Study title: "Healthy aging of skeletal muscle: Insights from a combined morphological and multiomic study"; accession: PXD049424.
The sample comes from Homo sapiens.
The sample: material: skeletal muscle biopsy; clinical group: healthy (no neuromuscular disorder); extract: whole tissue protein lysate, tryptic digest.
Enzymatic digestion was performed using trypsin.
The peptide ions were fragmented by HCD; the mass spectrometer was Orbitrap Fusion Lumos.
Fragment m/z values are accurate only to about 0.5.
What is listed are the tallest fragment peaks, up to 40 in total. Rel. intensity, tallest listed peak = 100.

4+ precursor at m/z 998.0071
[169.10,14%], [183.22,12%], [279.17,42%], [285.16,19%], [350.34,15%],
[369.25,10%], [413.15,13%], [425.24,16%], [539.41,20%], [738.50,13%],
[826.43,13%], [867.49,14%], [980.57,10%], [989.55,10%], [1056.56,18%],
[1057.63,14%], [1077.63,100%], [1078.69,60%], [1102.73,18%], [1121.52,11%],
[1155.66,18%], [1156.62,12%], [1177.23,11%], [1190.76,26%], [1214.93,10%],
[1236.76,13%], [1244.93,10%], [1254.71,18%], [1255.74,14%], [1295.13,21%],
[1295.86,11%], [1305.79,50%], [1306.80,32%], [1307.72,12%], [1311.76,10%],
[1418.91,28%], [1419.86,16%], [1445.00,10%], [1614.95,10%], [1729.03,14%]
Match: NAVGSISNPSEVVGPITC(+57.02)IDSYGGPVIDLPLEYTEVVK (0.90)
Calculated monoisotopic mass: 3988.0027 Da; Precursor error: -0.9 ppm; Intensity explained: 69%; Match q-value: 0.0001; Taxon: Homo sapiens; Observed mass: 3987.999 Da; Order not shown by the fragments: N1-V3, G4-E11, P15-Y22, P25-V26, Y33-K38
Peak identities:
169.10 b2-NH3
285.16 b3
539.41 y9²⁺
738.50 y6
867.49 y7
980.57 y8
1056.56 b11
1057.63 b11 M+1
1077.63 y9
1078.69 y9 M+1
1155.66 b12
1156.62 b12 M+1
1190.76 y10
1236.76 b25²⁺ or b13-H2O
1254.71 b13
1255.74 b13 M+1
1305.79 y11
1306.80 y11 M+1
1311.76 b14
1418.91 y12
1419.86 y12 M+1
1614.95 y14
1729.03 y16